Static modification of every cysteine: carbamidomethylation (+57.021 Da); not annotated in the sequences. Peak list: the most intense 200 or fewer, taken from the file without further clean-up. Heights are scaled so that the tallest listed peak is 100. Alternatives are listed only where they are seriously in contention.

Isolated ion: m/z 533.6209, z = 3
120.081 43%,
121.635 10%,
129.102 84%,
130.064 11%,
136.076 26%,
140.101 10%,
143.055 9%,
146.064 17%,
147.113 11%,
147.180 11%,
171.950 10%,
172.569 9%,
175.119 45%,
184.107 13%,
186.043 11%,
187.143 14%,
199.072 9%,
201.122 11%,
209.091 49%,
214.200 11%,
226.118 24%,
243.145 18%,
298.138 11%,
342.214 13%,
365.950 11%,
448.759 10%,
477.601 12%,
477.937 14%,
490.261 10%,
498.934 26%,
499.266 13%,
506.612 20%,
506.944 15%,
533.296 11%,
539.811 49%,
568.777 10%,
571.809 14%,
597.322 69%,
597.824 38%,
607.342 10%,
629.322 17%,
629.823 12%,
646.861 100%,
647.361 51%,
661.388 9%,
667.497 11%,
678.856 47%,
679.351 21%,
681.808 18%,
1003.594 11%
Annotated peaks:
  175.119 y1
  448.759 y7^2
  571.809 y9^2
  629.322 y10^2
  678.856 y11^2
  243.145 b2
  342.214 b3
  539.811 y9-CH4SO^2
  597.322 y10-CH4SO^2
  646.861 y11-CH4SO^2
  226.118 b2-NH3
  120.081 Imm-F
  597.824 y10-CH4SO^2 13C
  629.823 y10^2 13C
  647.361 y11-CH4SO^2 13C
  679.351 y11^2 13C
Best hit: NKVDM[Oxidation]VFASFIRR (prob. 90%)
Modifications: oxidation on M5
Molecular formula: C71H115N21O19S
Theoretical neutral mass: 1597.8399 Da
Mass error: +0.6 ppm
Explained intensity: 52%
Bond coverage: 5 of 12
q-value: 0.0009
Source protein: Pyruvate kinase (ASPBRDRAFT_29814, A0A1L9UMT3)
Taxon: Aspergillus brasiliensis
Neutral mass: 1597.841 Da
Stretches of unproven order: N1-K2, M5-V6, F7-R12

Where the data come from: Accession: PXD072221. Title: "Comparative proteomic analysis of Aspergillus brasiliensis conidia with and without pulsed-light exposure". Sample source (organism): Aspergillus brasiliensis CBS 101740. Recorded for this sample: strain: CBS 101740; material: conidia; treatment: untreated control; dose: 0 J/cm2. Protease for the digest: trypsin. MS used: Q Exactive HF.